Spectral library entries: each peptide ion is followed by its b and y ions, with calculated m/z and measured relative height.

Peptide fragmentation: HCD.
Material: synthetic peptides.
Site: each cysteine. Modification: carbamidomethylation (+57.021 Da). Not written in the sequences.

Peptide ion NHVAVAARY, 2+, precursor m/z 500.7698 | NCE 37
182.081 <4> y1
252.109 <95> b2
338.182 <3> y2
351.178 <19> b3
409.219 <4> y3
422.215 <5> b4
443.748 <6> y8++
480.257 <14> y4
579.325 <19> y5
592.320 <1> b6
650.362 <100> y6
749.430 <79> y7

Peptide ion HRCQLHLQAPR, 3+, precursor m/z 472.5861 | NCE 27
175.119 <3> y1
272.172 <1> y2
291.632 <3> b4++
343.209 <3> y3
348.174 <4> b5++
361.209 <5> y6++
416.703 <18> b6++
471.267 <14> y4
473.245 <100> b7++
537.275 <2> b8++
561.795 <2> y9++
572.793 <3> b9++
582.257 <2> b4
584.352 <14> y5
639.846 <1> y10++
695.341 <6> b5
721.410 <4> y6
832.399 <2> b6

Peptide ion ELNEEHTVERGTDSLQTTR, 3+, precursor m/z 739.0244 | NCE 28
243.134 <18> b2
567.797 <18> y10++
632.318 <18> y11++
681.852 <27> y12++
705.389 <45> y6
732.376 <82> y13++
752.321 <9> b6
755.842 <27> b13++
800.906 <100> y14++
865.427 <64> y15++
929.948 <45> y16++
986.970 <100> y17++

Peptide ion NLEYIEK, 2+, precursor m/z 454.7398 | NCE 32
147.113 <100> y1
228.134 <45> b2
276.155 <68> y2
357.177 <17> b3
389.239 <31> y3
552.303 <64> y4
681.345 <70> y5
794.429 <11> y6

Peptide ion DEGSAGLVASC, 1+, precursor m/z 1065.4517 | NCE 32
179.048 <40> y1
245.077 <15> b2
266.081 <72> y2
302.098 <33> b3
337.118 <36> y3
389.130 <23> b4
436.186 <15> y4
460.167 <12> b5
517.189 <71> b6
630.273 <100> b7
729.341 <35> b8
764.361 <13> y8
800.378 <14> b9

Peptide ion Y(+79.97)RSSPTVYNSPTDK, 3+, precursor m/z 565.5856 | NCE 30
147.113 <12> y1
262.140 <11> y2
336.131 <7> b5++
363.187 <3> y3
386.655 <12> b6++
412.693 <6> y7++
436.189 <3> b7++
460.240 <55> y4
517.721 <2> b8++
547.272 <49> y5
561.277 <5> y10++
574.202 <36> b4
661.315 <68> y6
772.303 <56> b6
824.378 <100> y7
871.371 <28> b7
923.447 <20> y8
1024.495 <5> y9
1034.434 <8> b8

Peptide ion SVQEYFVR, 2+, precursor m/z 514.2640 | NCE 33
175.119 <18> y1
187.108 <22> b2
274.187 <16> y2
292.663 <3> y4++
315.166 <5> b3
421.256 <26> y3
444.209 <2> b4
584.319 <48> y4
713.362 <51> y5
841.420 <100> y6
940.489 <1> y7

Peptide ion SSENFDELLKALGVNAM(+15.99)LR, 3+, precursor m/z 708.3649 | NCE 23
175.071 <9> b2
175.119 <3> y1
288.203 <2> y2
304.114 <8> b3
360.197 <2> y6++
388.708 <4> y7++
435.238 <4> y3
445.250 <9> y8++
480.768 <4> y9++
506.276 <10> y4
582.283 <9> b10++
617.801 <23> b11++
620.318 <29> y5
674.343 <13> b12++
702.854 <9> b13++
719.387 <16> y6
752.388 <4> b14++
776.408 <100> y7
779.935 <6> y14++
889.492 <15> y8
910.490 <23> y16++
960.530 <8> y9
975.012 <16> y17++
1163.558 <4> b10
1234.595 <17> b11
1347.679 <3> b12
1404.701 <3> b13